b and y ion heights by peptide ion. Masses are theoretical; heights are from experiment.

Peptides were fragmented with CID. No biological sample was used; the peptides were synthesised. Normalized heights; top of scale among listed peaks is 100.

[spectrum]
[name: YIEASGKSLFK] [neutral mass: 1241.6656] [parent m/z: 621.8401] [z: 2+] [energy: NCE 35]
Ion m/z	Height	assignment
277.155	24	b2
294.181	6	y2
383.727	2	y7^2
406.197	11	b3
407.265	4	y3
419.245	6	y8^2
475.253	15	b9^2
477.234	6	b4
483.766	49	y9^2
494.297	14	y4
540.308	15	y10^2
548.787	2	b10^2
564.266	4	b5
679.414	22	y6
749.383	5	b7
766.446	43	y7
836.415	4	b8
837.483	50	y8
949.499	13	b9
966.525	100	y9
1079.609	3	y10
1096.567	15	b10

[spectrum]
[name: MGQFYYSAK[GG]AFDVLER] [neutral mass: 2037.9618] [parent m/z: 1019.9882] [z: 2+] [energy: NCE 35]
Ion m/z	Height	assignment
304.162	3	y2
317.128	4	b3
417.246	20	y3
464.196	6	b4
516.314	41	y4
546.296	2	y8^2
581.814	11	y9^2
625.330	2	y10^2
627.260	10	b5
631.341	36	y5
706.862	5	y11^2
762.335	4	b12^2
778.409	52	y6
788.394	6	y12^2
790.323	16	b6
849.446	96	y7
861.928	11	y13^2
877.355	6	b7
925.957	4	y14^2
932.932	1	b15^2
948.392	9	b8
954.468	8	y15^2
1091.584	59	y8
1162.621	44	y9
1190.530	34	b9
1249.654	100	y10
1261.567	17	b10
1408.635	14	b11
1412.717	76	y11
1523.662	10	b12
1575.780	27	y12
1622.731	12	b13
1722.849	6	y13
1735.815	5	b14
1864.857	6	b15

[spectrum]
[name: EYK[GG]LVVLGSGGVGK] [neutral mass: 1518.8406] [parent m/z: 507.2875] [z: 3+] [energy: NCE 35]
Ion m/z	Height	assignment
204.134	3	y2
268.129	1	b3^2
281.153	1	y7^2
337.695	18	y8^2
360.224	4	y4
374.205	2	b5^2
387.229	14	y9^2
417.246	8	y5
423.740	7	b6^2
436.764	2	y10^2
480.282	40	b7^2
493.306	2	y11^2
552.308	4	b9^2
561.299	100	y7
609.330	2	b11^2
614.375	2	y12^2
648.335	1	b4
658.864	3	b12^2
674.383	18	y8
687.375	2	b13^2
695.906	1	y13^2
747.404	3	b5
773.452	3	y9
846.472	6	b6

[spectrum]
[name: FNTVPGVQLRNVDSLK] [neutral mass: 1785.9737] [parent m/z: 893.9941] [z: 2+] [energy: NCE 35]
Ion m/z	Height	assignment
262.119	4	b2
347.229	16	y3
363.166	9	b3
462.235	5	b4
663.370	39	b12^2
675.367	2	y6
712.915	6	y13^2
715.377	1	b7
763.438	6	y14^2
764.399	7	b14^2
820.460	4	y15^2
831.468	4	y7
944.552	4	y8
1072.611	8	y9
1112.621	2	b10
1171.679	2	y10
1226.664	2	b11
1228.701	4	y11
1325.732	100	b12
1424.822	2	y13
1440.759	26	b13
1525.870	1	y14
1527.791	3	b14
1640.875	4	b15

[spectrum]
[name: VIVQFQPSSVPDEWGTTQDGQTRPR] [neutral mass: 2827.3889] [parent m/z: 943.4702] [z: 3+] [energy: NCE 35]
Ion m/z	Height	assignment
440.287	2	b4
587.355	5	b5
714.401	2	y6
715.414	10	b6
766.366	1	y13^2
872.406	19	y15^2
921.940	2	y16^2
965.456	2	y17^2
1008.972	4	y18^2
1057.499	100	y19^2
1058.534	34	y9
1085.599	1	b10
1121.528	17	y20^2
1195.062	25	y21^2
1259.091	7	y22^2
1308.625	5	y23^2

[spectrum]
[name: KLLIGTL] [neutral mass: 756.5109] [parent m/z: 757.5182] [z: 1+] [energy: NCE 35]
Ion m/z	Height	assignment
242.186	4	b2
290.171	4	y3
355.270	36	b3
403.255	9	y4
468.354	100	b4
516.339	30	y5
525.376	49	b5
626.424	92	b6
629.423	12	y6